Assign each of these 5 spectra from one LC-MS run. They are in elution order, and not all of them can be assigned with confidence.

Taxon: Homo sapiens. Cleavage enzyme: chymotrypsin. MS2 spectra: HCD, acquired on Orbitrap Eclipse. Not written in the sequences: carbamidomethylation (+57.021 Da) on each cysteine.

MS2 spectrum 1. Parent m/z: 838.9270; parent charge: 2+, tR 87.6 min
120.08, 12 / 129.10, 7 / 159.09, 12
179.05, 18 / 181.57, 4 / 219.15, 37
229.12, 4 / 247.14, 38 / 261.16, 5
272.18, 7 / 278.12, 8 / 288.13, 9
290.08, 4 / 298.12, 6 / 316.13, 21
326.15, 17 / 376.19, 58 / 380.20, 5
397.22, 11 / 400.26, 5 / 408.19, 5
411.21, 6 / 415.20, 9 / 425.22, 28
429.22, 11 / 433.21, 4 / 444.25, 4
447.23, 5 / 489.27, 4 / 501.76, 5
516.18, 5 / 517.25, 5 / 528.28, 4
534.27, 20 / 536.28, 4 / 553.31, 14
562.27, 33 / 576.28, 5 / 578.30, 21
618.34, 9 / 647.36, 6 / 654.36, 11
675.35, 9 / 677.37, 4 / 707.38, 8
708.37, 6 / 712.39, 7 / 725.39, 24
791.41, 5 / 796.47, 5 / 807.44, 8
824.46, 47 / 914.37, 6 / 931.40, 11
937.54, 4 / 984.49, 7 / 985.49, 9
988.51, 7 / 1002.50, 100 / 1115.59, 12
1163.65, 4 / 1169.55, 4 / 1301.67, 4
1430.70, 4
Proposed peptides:
1. FVEWIPNNVKTAVC (99%)
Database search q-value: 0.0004
Specificity: one end was not made by the enzyme
Order not shown by the fragments: F1-V2, P6-N7, K10-A12
Ion assignments:
120.08, 12 immonium F / 129.10, 7 ? / 159.09, 12 immonium W
179.05, 18 y1 / 181.57, 4 ? / 219.15, 37 a2
229.12, 4 internal VE / 247.14, 38 b2 / 261.16, 5 ?
272.18, 7 ? / 278.12, 8 y2 / 288.13, 9 internal EW-CO
290.08, 4 ? / 298.12, 6 internal EW-H2O / 316.13, 21 internal EW
326.15, 17 internal PNN / 376.19, 58 b3 / 380.20, 5 ?
397.22, 11 ? / 400.26, 5 internal VKTA / 408.19, 5 ?
411.21, 6 internal EWI-H2O / 415.20, 9 internal VEW / 425.22, 28 internal PNNV
429.22, 11 internal EWI / 433.21, 4 ? / 444.25, 4 ?
447.23, 5 ? / 489.27, 4 ? / 501.76, 5 y9²⁺
516.18, 5 ? / 517.25, 5 ? / 528.28, 4 internal VEWI
534.27, 20 a4 / 536.28, 4 ? / 553.31, 14 internal PNNVK
562.27, 33 b4 / 576.28, 5 ? / 578.30, 21 y5
618.34, 9 ? / 647.36, 6 a5 / 654.36, 11 internal PNNVKT
675.35, 9 b5 / 677.37, 4 y6 / 707.38, 8 ?
708.37, 6 ? / 712.39, 7 ? / 725.39, 24 ?
791.41, 5 y7 / 796.47, 5 ? / 807.44, 8 ?
824.46, 47 ? / 914.37, 6 ? / 931.40, 11 ?
937.54, 4 ? / 984.49, 7 y9-H2O / 985.49, 9 y9-NH3
988.51, 7 ? / 1002.50, 100 y9 / 1115.59, 12 y10
1163.65, 4 ? / 1169.55, 4 ? / 1301.67, 4 y11
1430.70, 4 ?

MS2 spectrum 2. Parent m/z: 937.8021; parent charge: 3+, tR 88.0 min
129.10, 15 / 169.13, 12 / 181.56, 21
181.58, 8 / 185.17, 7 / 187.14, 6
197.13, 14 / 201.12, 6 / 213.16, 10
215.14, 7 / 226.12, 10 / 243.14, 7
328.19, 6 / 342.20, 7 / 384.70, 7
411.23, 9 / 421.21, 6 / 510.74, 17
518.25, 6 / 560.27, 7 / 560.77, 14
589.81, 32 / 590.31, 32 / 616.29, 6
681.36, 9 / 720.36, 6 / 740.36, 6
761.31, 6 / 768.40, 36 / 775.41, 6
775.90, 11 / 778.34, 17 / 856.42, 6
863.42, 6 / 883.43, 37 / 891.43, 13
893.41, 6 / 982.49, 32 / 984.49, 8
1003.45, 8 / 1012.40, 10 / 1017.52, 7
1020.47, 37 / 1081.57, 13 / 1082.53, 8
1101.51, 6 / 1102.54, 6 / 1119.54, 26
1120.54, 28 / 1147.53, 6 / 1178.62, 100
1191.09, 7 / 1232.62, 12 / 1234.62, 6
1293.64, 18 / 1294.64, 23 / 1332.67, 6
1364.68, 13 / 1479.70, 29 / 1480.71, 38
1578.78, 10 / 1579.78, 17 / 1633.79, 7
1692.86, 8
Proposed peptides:
1. TSNKSMEIEVLVDADPVVDSSQKRY at M+1 (99%)
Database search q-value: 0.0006
Order not shown by the fragments: T1-E7, S21-Y25
Ion assignments:
129.10, 15 ? / 169.13, 12 internal PV-CO / 181.56, 21 ?
181.58, 8 ? / 185.17, 7 internal VL-CO / 187.14, 6 ?
197.13, 14 internal PV / 201.12, 6 ? / 213.16, 10 internal VL
215.14, 7 ? / 226.12, 10 ? / 243.14, 7 ?
328.19, 6 internal LVD / 342.20, 7 internal IEV / 384.70, 7 y6²⁺
411.23, 9 internal DPVV / 421.21, 6 ? / 510.74, 17 b9²⁺
518.25, 6 ? / 560.27, 7 b10²⁺ / 560.77, 14 b10²⁺ M+1
589.81, 32 y10²⁺ / 590.31, 32 y10²⁺ M+1 / 616.29, 6 ?
681.36, 9 y5 / 720.36, 6 ? / 740.36, 6 y13²⁺
761.31, 6 b7-NH3 / 768.40, 36 y6 / 775.41, 6 ?
775.90, 11 ? / 778.34, 17 b7 / 856.42, 6 b16-H2O²⁺
863.42, 6 ? / 883.43, 37 y7 / 891.43, 13 b8
893.41, 6 ? / 982.49, 32 y8 / 984.49, 8 ?
1003.45, 8 ? / 1012.40, 10 ? / 1017.52, 7 ?
1020.47, 37 b9 / 1081.57, 13 y9 / 1082.53, 8 ?
1101.51, 6 ? / 1102.54, 6 ? / 1119.54, 26 b10
1120.54, 28 b10 M+1 / 1147.53, 6 ? / 1178.62, 100 y10
1191.09, 7 ? / 1232.62, 12 b11 / 1234.62, 6 ?
1293.64, 18 y11 / 1294.64, 23 y11 M+1 / 1332.67, 6 ?
1364.68, 13 y12 / 1479.70, 29 y13 / 1480.71, 38 y13 M+1
1578.78, 10 y14 / 1579.78, 17 y14 M+1 / 1633.79, 7 ?
1692.86, 8 ?

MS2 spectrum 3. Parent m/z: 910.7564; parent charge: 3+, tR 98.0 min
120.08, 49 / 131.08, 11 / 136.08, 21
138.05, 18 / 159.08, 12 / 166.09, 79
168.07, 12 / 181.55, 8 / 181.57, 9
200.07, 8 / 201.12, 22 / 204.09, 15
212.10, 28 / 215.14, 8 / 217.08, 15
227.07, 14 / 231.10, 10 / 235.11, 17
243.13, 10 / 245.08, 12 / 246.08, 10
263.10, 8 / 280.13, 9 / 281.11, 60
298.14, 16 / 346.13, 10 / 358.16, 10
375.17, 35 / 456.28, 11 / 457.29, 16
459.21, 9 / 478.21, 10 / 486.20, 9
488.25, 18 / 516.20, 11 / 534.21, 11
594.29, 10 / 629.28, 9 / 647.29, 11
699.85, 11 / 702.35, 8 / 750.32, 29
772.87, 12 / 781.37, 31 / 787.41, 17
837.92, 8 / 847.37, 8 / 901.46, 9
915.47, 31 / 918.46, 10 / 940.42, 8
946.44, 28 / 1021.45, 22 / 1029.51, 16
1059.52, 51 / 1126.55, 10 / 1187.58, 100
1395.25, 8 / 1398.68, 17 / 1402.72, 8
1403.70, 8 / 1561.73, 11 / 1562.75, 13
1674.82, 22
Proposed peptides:
1. SANPQDHPVIQPNYLSTETDIEDF (90%)
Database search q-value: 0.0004
Specificity: one end was not made by the enzyme
Order not shown by the fragments: S1-A2, N3-H7, P12-N13, S16-E22
Ion assignments:
120.08, 49 immonium F / 131.08, 11 a2 / 136.08, 21 immonium Y
138.05, 18 ? / 159.08, 12 b2 / 166.09, 79 y1
168.07, 12 ? / 181.55, 8 ? / 181.57, 9 ?
200.07, 8 ? / 201.12, 22 internal LS / 204.09, 15 ?
212.10, 28 internal NP / 215.14, 8 internal IE-CO / 217.08, 15 internal TD
227.07, 14 internal ED-H2O / 231.10, 10 internal TE / 235.11, 17 ?
243.13, 10 internal IE / 245.08, 12 internal ED / 246.08, 10 ?
263.10, 8 y2-H2O / 280.13, 9 ? / 281.11, 60 y2
298.14, 16 ? / 346.13, 10 internal ETD / 358.16, 10 internal DIE
375.17, 35 internal PNY / 456.28, 11 ? / 457.29, 16 ?
459.21, 9 internal ETDI / 478.21, 10 internal PQDH / 486.20, 9 ?
488.25, 18 internal PNYL / 516.20, 11 ? / 534.21, 11 ?
594.29, 10 b11²⁺ / 629.28, 9 ? / 647.29, 11 ?
699.85, 11 b13²⁺ / 702.35, 8 ? / 750.32, 29 b7
772.87, 12 b14-NH3²⁺ / 781.37, 31 b14²⁺ / 787.41, 17 ?
837.92, 8 b15²⁺ / 847.37, 8 b8 / 901.46, 9 ?
915.47, 31 ? / 918.46, 10 ? / 940.42, 8 ?
946.44, 28 b9 / 1021.45, 22 ? / 1029.51, 16 ?
1059.52, 51 b10 / 1126.55, 10 ? / 1187.58, 100 b11
1395.25, 8 ? / 1398.68, 17 b13 / 1402.72, 8 ?
1403.70, 8 ? / 1561.73, 11 b14 / 1562.75, 13 ?
1674.82, 22 b15

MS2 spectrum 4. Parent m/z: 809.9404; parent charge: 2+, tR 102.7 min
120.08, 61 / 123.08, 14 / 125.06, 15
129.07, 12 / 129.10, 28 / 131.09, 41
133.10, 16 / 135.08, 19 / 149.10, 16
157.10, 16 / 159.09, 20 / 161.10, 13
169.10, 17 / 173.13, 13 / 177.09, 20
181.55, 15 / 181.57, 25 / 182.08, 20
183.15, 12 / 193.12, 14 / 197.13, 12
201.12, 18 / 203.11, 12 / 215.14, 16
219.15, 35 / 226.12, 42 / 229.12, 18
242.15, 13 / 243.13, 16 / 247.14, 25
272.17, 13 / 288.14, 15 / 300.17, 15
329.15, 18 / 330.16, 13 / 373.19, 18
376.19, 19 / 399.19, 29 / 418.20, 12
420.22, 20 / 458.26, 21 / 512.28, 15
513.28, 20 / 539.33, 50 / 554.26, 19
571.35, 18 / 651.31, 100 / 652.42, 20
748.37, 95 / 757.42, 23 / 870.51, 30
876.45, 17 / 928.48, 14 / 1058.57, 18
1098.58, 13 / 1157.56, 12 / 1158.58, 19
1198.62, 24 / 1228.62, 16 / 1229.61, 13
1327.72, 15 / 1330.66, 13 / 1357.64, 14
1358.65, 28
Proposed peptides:
1. LSKEIWLPPPQFY at M+1 (99%)
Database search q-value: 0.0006
Order not shown by the fragments: L1-S2, K3-E4, P10-Q11
Ion assignments:
120.08, 61 immonium F / 123.08, 14 ? / 125.06, 15 ?
129.07, 12 ? / 129.10, 28 ? / 131.09, 41 ?
133.10, 16 ? / 135.08, 19 ? / 149.10, 16 ?
157.10, 16 ? / 159.09, 20 immonium W / 161.10, 13 ?
169.10, 17 ? / 173.13, 13 a2 / 177.09, 20 ?
181.55, 15 ? / 181.57, 25 ? / 182.08, 20 y1
183.15, 12 ? / 193.12, 14 ? / 197.13, 12 ?
201.12, 18 b2 / 203.11, 12 ? / 215.14, 16 ?
219.15, 35 ? / 226.12, 42 ? / 229.12, 18 ?
242.15, 13 ? / 243.13, 16 ? / 247.14, 25 ?
272.17, 13 ? / 288.14, 15 ? / 300.17, 15 ?
329.15, 18 y2 / 330.16, 13 ? / 373.19, 18 internal PQF
376.19, 19 ? / 399.19, 29 ? / 418.20, 12 ?
420.22, 20 internal PPPQ / 458.26, 21 b4 / 512.28, 15 ?
513.28, 20 ? / 539.33, 50 ? / 554.26, 19 y4
571.35, 18 b5 / 651.31, 100 y5 / 652.42, 20 ?
748.37, 95 y6 / 757.42, 23 b6 / 870.51, 30 b7
876.45, 17 ? / 928.48, 14 ? / 1058.57, 18 ?
1098.58, 13 ? / 1157.56, 12 ? / 1158.58, 19 ?
1198.62, 24 ? / 1228.62, 16 ? / 1229.61, 13 ?
1327.72, 15 ? / 1330.66, 13 ? / 1357.64, 14 ?
1358.65, 28 ?

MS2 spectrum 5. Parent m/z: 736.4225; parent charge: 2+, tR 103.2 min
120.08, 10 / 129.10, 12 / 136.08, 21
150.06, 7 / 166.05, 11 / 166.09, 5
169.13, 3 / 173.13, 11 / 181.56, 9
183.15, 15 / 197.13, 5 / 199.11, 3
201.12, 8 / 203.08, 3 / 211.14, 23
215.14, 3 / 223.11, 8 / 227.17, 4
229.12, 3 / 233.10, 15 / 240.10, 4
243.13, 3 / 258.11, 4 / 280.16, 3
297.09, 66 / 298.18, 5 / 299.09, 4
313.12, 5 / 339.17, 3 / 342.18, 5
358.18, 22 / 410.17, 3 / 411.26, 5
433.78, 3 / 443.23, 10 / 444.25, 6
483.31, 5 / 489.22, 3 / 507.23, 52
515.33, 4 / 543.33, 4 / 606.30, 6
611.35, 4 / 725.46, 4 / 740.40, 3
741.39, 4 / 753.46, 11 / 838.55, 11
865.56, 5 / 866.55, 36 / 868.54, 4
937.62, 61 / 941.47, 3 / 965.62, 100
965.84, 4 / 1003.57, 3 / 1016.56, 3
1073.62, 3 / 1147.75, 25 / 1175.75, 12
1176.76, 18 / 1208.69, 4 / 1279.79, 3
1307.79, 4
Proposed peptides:
1. SSIRVPIIVPIM(ox)M (75%)
2. SSIRVPIIVPIMM(ox) (20%)
Localization is not certain.
Ion assignments (top candidate):
120.08, 10 ? / 129.10, 12 ? / 136.08, 21 ?
150.06, 7 y1 / 166.05, 11 ? / 166.09, 5 ?
169.13, 3 internal VP-CO / 173.13, 11 internal SI-CO / 181.56, 9 ?
183.15, 15 internal PI-CO / 197.13, 5 internal VP / 199.11, 3 ?
201.12, 8 internal SI / 203.08, 3 ? / 211.14, 23 internal PI
215.14, 3 ? / 223.11, 8 ? / 227.17, 4 internal II
229.12, 3 ? / 233.10, 15 y2-CH4SO / 240.10, 4 ?
243.13, 3 ? / 258.11, 4 ? / 280.16, 3 ?
297.09, 66 y2 / 298.18, 5 ? / 299.09, 4 ?
313.12, 5 ? / 339.17, 3 ? / 342.18, 5 ?
358.18, 22 internal PIM(ox) / 410.17, 3 y3 / 411.26, 5 ?
433.78, 3 b8²⁺ / 443.23, 10 y4-CH4SO / 444.25, 6 b4
483.31, 5 b9²⁺ / 489.22, 3 y4-H2O / 507.23, 52 y4
515.33, 4 ? / 543.33, 4 b5 / 606.30, 6 y5
611.35, 4 ? / 725.46, 4 a7 / 740.40, 3 ?
741.39, 4 ? / 753.46, 11 b7 / 838.55, 11 a8
865.56, 5 ? / 866.55, 36 b8 / 868.54, 4 ?
937.62, 61 a9 / 941.47, 3 ? / 965.62, 100 b9
965.84, 4 ? / 1003.57, 3 ? / 1016.56, 3 ?
1073.62, 3 ? / 1147.75, 25 a11 / 1175.75, 12 b11
1176.76, 18 ? / 1208.69, 4 ? / 1279.79, 3 ?
1307.79, 4 ?